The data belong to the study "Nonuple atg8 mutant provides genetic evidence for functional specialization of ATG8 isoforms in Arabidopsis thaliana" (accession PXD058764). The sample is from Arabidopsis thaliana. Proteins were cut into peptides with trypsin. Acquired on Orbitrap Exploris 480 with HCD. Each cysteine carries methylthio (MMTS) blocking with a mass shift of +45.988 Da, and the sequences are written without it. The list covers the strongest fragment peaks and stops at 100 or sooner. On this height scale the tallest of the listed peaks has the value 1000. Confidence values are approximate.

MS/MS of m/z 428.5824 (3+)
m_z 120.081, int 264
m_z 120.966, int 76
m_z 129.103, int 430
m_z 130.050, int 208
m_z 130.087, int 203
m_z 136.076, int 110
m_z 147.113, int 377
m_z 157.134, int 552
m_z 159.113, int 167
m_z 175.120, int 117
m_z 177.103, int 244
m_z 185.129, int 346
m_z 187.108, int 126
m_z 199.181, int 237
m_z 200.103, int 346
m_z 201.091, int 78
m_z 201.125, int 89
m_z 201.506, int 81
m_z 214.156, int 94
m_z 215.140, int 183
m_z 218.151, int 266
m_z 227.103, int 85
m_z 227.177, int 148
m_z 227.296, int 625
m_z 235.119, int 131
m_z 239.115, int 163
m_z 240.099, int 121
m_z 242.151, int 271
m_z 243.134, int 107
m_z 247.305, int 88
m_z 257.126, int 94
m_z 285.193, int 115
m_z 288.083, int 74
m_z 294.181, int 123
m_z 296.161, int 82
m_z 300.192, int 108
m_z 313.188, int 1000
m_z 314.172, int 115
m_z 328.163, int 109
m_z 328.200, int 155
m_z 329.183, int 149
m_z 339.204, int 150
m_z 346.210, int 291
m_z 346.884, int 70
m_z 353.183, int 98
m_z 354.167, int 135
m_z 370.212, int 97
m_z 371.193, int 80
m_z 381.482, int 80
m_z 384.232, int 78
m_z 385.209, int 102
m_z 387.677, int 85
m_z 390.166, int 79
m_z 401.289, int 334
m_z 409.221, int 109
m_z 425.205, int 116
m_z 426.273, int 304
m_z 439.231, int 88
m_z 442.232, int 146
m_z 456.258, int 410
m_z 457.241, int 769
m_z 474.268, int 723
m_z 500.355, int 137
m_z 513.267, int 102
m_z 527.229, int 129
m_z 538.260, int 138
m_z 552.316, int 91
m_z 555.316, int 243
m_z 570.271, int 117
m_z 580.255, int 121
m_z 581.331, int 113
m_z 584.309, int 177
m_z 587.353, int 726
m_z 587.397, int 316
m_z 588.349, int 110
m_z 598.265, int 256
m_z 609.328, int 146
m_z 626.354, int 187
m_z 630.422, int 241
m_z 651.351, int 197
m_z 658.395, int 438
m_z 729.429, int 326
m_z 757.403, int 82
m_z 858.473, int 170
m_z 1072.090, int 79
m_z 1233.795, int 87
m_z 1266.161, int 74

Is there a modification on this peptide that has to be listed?
None.

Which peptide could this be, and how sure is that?
LAQLEAALQQAK
Conf.: almost certain

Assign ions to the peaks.
y1-H2O: 129.103
y1-NH3: 130.087
y1: 147.113
a2: 157.134
b2: 185.129
int AQ: 200.103
y2-NH3: 201.125
int QL-CO: 214.156
int LE-CO: 215.140
y2: 218.151
int QL: 242.151
int LE: 243.134
int QQ: 257.126
a3: 285.193
y5++: 294.181
b3-NH3: 296.161
b3: 313.188
int LEA: 314.172
int QQA: 328.163
y3-H2O: 328.200
y3-NH3: 329.183
y3: 346.210
int QLE-H2O: 353.183
int LQQ: 370.212
int QLE: 371.193
int LEAA: 385.209
b4: 426.273
int AQLE: 442.232
y4-H2O: 456.258
y4-NH3: 457.241
y4: 474.268
b5: 555.316
y5: 587.353
b6-NH3: 609.328
b6: 626.354
y6: 658.395
y7: 729.429
y8: 858.473

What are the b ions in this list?
b2, b3, b4, b5 and b6.

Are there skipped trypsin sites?
The peptide contains none.

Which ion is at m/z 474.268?
The ion observed at m/z 474.268 is y4. It represents the last 4 residues (QQAK), charge 1+.

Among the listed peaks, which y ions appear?
y1, y2, y3, y4, y5, y6, y7 and y8.